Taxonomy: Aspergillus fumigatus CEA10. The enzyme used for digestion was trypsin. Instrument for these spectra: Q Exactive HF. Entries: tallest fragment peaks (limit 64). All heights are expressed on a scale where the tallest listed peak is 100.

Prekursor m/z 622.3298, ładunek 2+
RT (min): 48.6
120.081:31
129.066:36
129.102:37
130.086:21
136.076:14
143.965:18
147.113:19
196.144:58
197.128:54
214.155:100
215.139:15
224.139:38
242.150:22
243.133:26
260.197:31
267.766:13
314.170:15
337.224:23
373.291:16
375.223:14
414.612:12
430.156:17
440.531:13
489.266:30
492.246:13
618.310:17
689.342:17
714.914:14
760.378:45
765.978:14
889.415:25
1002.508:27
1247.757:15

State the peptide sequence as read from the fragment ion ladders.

The precursor at m/z 622.3298 with charge 2+ has a neutral mass of 1242.645 Da.

y series read C-terminus first; origin at water plus a proton (19.018):
y1 147.113: +128.095 = K
y2 260.197: +113.084 = L/I
y3 375.223: +115.026 = D
y4 489.266: +114.043 = N
y5 618.310: +129.044 = E
y6 689.342: +71.032 = A
y7 760.378: +71.036 = A
y8 889.415: +129.037 = E
y9 1002.508: +113.093 = L/I
Last y ion to MH+: 241.14 = maybe L/I + Q; order not shown

So far the sequence reads [gap 241.14]LEAAENDLK, with masses in place of the unread parts. L = Leu or Ile.

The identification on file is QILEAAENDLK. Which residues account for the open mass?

241.14 Da is QI, whose residues add up to 241.143.
Calculated mass 1242.646 Da; observed 1242.645 Da.

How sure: 99%
Peak annotations:
mz,ion
214.16,a2
760.38,y7
224.14,b2-H2O
129.10,y1-H2O
260.20,y2
489.27,y4
1002.51,y9
243.13,LE internal
889.42,y8
337.22,b3-H2O
242.15,b2
130.09,y1-NH3
147.11,y1
430.16,AEND internal
618.31,y5
689.34,y6
314.17,LEA internal
215.14,LE-CO internal
375.22,y3